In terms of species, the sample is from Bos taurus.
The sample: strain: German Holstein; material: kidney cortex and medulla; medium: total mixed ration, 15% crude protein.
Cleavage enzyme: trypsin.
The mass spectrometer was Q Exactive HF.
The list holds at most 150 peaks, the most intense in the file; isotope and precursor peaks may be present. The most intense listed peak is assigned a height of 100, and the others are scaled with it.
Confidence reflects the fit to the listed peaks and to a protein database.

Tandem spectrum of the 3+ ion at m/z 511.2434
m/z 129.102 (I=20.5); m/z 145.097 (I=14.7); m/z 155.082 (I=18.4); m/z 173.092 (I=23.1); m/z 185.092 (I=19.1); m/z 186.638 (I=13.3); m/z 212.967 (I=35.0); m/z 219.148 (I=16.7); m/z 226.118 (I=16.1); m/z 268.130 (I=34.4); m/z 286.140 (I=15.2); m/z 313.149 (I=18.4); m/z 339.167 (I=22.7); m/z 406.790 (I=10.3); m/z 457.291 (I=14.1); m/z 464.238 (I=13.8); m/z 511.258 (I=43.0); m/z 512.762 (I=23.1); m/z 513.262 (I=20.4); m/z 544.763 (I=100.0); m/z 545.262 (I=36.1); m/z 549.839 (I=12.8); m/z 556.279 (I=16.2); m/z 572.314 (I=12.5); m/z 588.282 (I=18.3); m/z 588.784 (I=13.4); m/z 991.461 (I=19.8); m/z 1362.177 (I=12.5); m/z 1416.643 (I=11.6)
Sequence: (+42.01)-AATASPGASGM(+15.99)DGKPR
Reliability: strong
Competing matches: none close
Molecular formula: C61H102N20O24S
Theoretical neutral mass: 1530.7097 Da
Intensity explained: 71%
Bond coverage: 7 of 15
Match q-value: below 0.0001
Peak identities: 145.097 (internal AT-CO); 155.082 (internal PG); 173.092 (internal AT); 185.092 (b2); 226.118 (internal PGA); 268.130 (b3-H2O); 286.140 (b3); 313.149 (internal ASPG); 339.167 (b4-H2O); 457.291 (y4); 512.762 (y11-CH4SO^2); 513.262 (y11-CH4SO^2 13C); 544.763 (y11^2); 545.262 (y11^2 13C); 556.279 (y12-CH4SO^2); 572.314 (y5); 588.282 (y12^2); 588.784 (y12^2 13C); 991.461 (y10)